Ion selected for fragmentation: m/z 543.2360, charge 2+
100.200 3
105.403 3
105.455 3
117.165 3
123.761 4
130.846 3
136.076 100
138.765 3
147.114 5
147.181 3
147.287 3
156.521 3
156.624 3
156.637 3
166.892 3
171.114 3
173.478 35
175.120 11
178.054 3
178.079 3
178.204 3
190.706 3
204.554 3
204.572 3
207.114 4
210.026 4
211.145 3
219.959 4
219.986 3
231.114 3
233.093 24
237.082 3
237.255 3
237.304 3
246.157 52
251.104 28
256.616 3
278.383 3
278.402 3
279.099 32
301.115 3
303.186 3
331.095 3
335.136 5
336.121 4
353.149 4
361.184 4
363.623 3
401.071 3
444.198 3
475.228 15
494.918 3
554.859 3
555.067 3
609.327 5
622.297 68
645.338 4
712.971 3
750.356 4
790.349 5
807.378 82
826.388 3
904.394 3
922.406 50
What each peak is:
175.12 → y1 +R
246.16 → y2 +A
361.18 → y3 +D
475.23 → y4 +N
622.30 → y5 +F
750.36 → y6 +Q
807.38 → y7 +G
922.41 → y8 +D
279.10 → b2 +YD
336.12 → b3 +G
790.35 → y7-NH3
904.39 → y8-H2O
251.10 → a2
301.12 → internal DGQ
136.08 → Imm-Y
Suggested sequence: YDGQFNDAR, 99%
Modifications: none
Formula: C46H64N14O17
Precursor error: +0.1 ppm
Cleavages seen: 8 of 8
Termini: one end was not made by the enzyme

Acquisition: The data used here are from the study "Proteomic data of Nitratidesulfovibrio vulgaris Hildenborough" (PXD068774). The origin of the sample is Nitratidesulfovibrio vulgaris str. Hildenborough. The study examines how the sulfonamide antibiotic sulfamethoxazole (SMX) affects the physiology and proteome of the sulfate-reducing bacterium Nitratidesulfovibrio vulgaris Hildenborough, which transforms SMX anaerobically. Triplicate cultures grown on hydrogen plus acetate with sulfate, with or without 100 µM SMX, and SMX cultures grown with lactate and sulfate were harvested in stationary phase for label-free shotgun proteomics. Sample conditions: strain: Hildenborough DSM 644; material: whole cell pellet; treatment: no sulfamethoxazole; dose: 0 µM; medium: hydrogen, acetate, sulfate; time: day 31, late stationary phase; extract: tryptic digest of crude extract. The enzyme used for digestion was trypsin. Peptides were fragmented with HCD and the spectra were recorded on Orbitrap Fusion.